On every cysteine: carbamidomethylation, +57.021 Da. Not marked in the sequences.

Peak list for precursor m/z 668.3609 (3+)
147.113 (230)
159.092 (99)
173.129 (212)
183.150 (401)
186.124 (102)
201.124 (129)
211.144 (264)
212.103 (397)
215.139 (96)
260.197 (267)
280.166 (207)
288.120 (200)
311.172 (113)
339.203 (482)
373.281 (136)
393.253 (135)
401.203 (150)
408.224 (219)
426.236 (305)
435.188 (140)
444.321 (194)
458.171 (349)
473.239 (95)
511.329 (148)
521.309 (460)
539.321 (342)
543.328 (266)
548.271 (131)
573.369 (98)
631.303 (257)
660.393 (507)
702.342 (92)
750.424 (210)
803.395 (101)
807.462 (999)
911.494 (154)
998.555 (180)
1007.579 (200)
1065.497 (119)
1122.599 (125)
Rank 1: PIQSLPNMDSIFSEALLK [0.99]
Modified residues: none
Precursor error: +8.2 ppm
Species: Homo sapiens
Observed mass: 2002.061 Da
What each peak is: 147.113 [y1], 173.129 [internal SL-CO], 183.150 [a2], 201.124 [internal SL], 211.144 [b2], 212.103 [internal PN], 260.197 [y2], 288.120 [internal SEA], 339.203 [b3], 373.281 [y3], 401.203 [internal SEAL], 408.224 [b4-H2O], 426.236 [b4], 435.188 [internal FSEA], 444.321 [y4], 458.171 [internal PNMD], 511.329 [a5], 521.309 [b5-H2O], 539.321 [b5], 660.393 [y6], 807.462 [y7], 1007.579 [y9], 1065.497 [b10-H2O], 1122.599 [y10]

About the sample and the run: Sample from Homo sapiens. Conditions of this sample: material: cell line; strain: CAOV3. Digestion was done with trypsin. Fragmentation: HCD.